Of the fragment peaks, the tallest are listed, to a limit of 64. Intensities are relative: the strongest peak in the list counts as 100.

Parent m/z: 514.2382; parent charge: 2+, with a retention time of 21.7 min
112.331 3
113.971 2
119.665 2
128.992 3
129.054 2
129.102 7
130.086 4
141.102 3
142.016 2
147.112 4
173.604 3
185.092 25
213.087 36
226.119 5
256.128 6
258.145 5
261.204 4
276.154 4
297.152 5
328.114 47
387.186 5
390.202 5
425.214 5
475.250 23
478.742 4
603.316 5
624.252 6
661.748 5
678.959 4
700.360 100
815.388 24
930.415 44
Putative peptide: PDDPQAQEK (confidence 0.99)
PTMs: none
Calculated monoisotopic mass: 1026.4618 Da
Matched intensity: 84%
From protein: DnaJ homolog subfamily B member 11 (DNAJB11, Q9UBS4)
Residues: 58-66
Organism: Homo sapiens
Precursor neutral mass: 1026.462 Da
What each peak is: 147.11 (y1); 276.15 (y2); 475.25 (y4); 700.36 (y6); 815.39 (y7); 930.42 (y8); 213.09 (b2); 328.11 (b3); 129.10 (y1-H2O); 130.09 (y1-NH3); 258.15 (y2-H2O); 387.19 (y3-NH3); 185.09 (a2); 226.12 (internal PQ); 425.21 (internal PQAQ)

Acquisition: Biological source: Homo sapiens. Tandem mass spectra were obtained by HCD.